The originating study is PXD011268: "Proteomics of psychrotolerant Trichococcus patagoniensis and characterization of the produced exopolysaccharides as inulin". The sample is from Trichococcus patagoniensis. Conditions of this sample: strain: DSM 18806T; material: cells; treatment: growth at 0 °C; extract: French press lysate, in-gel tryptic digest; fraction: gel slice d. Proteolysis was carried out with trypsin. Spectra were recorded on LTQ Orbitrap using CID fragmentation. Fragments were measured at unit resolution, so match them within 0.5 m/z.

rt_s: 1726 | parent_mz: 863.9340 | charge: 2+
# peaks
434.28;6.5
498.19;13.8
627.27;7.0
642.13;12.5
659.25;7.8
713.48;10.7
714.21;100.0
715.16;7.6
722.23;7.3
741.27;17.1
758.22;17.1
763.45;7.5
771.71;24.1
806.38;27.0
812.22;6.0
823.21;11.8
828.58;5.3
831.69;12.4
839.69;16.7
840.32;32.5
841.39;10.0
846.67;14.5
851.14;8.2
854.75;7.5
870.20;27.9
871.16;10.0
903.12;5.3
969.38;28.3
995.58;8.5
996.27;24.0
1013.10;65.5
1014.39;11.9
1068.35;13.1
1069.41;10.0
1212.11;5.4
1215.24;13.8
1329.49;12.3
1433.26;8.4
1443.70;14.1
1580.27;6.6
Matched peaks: 498.19 (y4+), 627.27 (y5+), 714.21 (y6+), 870.20 (y8+), 969.38 (y9+), 1068.35 (y10+), 1215.24 (y11+), 1329.49 (y12+), 1443.70 (y13+), 722.23 (y13++), 771.71 (y14++), 828.58 (y15++), 659.25 (b6+), 758.22 (b7+), 1013.10 (b10+), 713.48 (y13-H2O++), 642.13 (b6-NH3+), 741.27 (b7-NH3+), 840.32 (b8-NH3+), 995.58 (b10-H2O+), 996.27 (b10-NH3+), 854.75 (precursor-H2O++), 715.16 (y6+ iso1), 841.39 (b8-NH3+ iso1), 871.16 (y8+ iso1), 1069.41 (y10+ iso1)
Ranked matches:
#1 ALVNNM(+15.99)VVGVSEGFM(+15.99)K, probability 99%
Modified residues: oxidation on M6 and oxidation on M15 | Chemical formula: C74H123N19O24S2 | Monoisotopic mass: 1725.8430 Da | Precursor mass error: +6.1 ppm | Intensity explained: 77% | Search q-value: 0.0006 | Protein match: Large ribosomal subunit protein uL6 (rplF, A0A2T5IP81) | Residues whose order the peaks leave open: G9-V10, G13-K16